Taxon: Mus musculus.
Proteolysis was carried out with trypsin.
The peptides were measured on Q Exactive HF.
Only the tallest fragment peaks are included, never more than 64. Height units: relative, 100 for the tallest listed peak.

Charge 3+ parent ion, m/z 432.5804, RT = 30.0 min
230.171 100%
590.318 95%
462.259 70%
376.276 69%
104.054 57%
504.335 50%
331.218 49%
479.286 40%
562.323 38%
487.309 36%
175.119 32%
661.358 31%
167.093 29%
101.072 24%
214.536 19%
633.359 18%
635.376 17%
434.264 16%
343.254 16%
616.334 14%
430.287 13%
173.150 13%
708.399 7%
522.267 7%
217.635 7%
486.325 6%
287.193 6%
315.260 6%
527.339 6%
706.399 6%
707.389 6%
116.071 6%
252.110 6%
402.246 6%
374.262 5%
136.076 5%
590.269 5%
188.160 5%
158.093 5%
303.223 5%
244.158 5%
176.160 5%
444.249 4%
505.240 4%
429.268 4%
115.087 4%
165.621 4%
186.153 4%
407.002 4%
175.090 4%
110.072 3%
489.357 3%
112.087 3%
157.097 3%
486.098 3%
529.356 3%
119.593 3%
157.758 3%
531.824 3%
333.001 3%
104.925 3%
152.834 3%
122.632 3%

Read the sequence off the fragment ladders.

With a charge of 3+, the precursor at m/z 432.5804 amounts to 1294.719 Da as a neutral molecule.

y series | from C-terminus | start H2O + H+ (19.018):
y1 376.276: +357.258 = K(+229.16)
y2 504.335: +128.059 = Q
y3 635.376: +131.041 = M
Difference between MH+ and the last y ion: 660.35 = a gap, left open

Take a proton (1.007) as the start and read the b series from the N-terminus:
b1 331.218: +330.211 = T with the terminal +229.16
b2 462.259: +131.041 = M
b3 590.318: +128.059 = Q
b4 661.358: +71.040 = A
Taking water and the last b ion from MH+ leaves 616.36 = a gap, left open

Calculated mass 1294.714 Da; matched peptide [TMT6plex]-TMQAMQK[TMT6plex].

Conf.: 0.98
Peaks accounted for:
230.171	intact tag
590.318	b3
462.259	b2
376.276	y1
104.054	imm(M)
504.335	y2
331.218	b1
562.323	a3
487.309	y2-NH3
661.358	b4
101.072	imm(Q)
633.359	a4
635.376	y3
434.264	a2
486.325	y2-H2O
303.223	a1
244.158	y2-NH3++
444.249	b2-H2O